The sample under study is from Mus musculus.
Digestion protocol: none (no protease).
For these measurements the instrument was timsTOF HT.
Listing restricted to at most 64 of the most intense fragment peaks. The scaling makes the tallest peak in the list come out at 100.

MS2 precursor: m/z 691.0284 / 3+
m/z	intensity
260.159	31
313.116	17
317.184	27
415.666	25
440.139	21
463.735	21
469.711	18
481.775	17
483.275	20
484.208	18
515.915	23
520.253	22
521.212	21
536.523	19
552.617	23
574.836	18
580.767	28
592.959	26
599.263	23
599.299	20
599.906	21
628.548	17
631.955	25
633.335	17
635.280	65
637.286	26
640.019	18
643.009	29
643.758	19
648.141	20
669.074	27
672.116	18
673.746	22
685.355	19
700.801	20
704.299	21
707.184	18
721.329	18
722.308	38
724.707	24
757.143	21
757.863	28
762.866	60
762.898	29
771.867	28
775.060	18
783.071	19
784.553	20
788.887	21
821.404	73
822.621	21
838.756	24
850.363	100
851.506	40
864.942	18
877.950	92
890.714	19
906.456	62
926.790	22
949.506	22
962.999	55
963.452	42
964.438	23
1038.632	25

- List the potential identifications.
  - RDFTDSQLQEGKHVIGLQ, 99%

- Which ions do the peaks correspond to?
  850.36: b7, 877.95: b15^2, 821.40: b14^2, 635.28: b5, 906.46: b16^2, 762.87: b13-18^2, 963.00: b17^2, 963.45: b8, 851.51: y8, 722.31: b6, 260.16: y2, 771.87: b13^2, 317.18: y3, 520.25: b4, 704.30: b6-18, 685.36: precursor-17^3, 481.78: y9-18^2

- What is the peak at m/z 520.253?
  mz=520.253; ion=b4; description=the first 4 residues (RDFT), charge 1+